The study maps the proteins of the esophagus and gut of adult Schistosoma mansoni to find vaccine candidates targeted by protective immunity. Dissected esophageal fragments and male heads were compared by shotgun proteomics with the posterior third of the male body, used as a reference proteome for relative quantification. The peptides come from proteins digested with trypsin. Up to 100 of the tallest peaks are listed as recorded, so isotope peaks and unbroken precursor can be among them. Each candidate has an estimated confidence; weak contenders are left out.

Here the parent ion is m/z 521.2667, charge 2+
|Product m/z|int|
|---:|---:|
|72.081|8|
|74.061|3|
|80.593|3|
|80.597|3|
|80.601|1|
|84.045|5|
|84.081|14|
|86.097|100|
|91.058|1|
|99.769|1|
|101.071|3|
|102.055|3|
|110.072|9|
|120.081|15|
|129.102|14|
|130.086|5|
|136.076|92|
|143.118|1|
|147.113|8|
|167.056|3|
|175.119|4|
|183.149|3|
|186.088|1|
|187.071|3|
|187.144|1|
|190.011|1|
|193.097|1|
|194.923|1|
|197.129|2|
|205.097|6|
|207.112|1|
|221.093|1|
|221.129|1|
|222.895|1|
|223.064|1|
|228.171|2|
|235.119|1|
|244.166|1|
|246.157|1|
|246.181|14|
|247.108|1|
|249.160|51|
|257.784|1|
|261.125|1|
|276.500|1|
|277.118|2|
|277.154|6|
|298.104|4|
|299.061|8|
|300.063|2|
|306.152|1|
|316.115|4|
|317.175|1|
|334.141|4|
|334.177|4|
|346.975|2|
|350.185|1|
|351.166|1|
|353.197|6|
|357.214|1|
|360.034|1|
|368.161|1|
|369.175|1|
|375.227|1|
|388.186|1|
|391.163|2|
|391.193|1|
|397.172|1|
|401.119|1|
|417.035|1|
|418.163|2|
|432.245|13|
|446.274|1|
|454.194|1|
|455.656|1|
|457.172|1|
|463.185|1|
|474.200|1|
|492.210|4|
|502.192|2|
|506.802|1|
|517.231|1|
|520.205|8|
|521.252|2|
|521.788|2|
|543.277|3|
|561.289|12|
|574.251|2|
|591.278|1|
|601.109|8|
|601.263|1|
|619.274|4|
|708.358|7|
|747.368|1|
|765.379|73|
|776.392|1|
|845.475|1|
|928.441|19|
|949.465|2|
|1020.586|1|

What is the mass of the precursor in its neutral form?
The m/z less the proton mass (1.00728), all multiplied by 2, is 1040.519 Da.

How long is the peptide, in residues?
Peptide length = 9 residues.

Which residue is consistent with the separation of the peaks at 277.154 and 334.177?
Gap 57.023: glycine (G), residue mass 57.021.

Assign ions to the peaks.
72.081 [V immonium] | 84.045 [E-H2O immonium] | 84.081 [K-NH3 immonium] | 86.097 [L/I immonium] | 102.055 [E immonium] | 120.081 [F immonium] | 129.102 [y1-H2O] | 130.086 [y1-NH3] | 136.076 [Y immonium] | 147.113 [y1] | 187.071 [int(EG)] | 193.097 [int(YG-CO)] | 205.097 [int(GF)] | 221.093 [int(YG)] | 228.171 [y2-H2O] | 246.181 [y2] | 249.160 [a2] | 277.118 [int(FE)] | 277.154 [b2] | 298.104 [int(EGE-H2O)] | 316.115 [int(EGE)] | 334.141 [int(GFE)] | 334.177 [b3] | 357.214 [y3-H2O] | 368.161 [int(YGF)] | 375.227 [y3] | 391.163 [int(GFEG)] | 432.245 [y4] | 463.185 [int(FEGE)] | 543.277 [y5-H2O] | 561.289 [y5] | 708.358 [y6] | 747.368 [y7-H2O] | 765.379 [y7] | 928.441 [y8]

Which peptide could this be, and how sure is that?
* LYGFEGEVK	99%

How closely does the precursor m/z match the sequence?
Expected m/z 521.2662; deviation +0.9 ppm.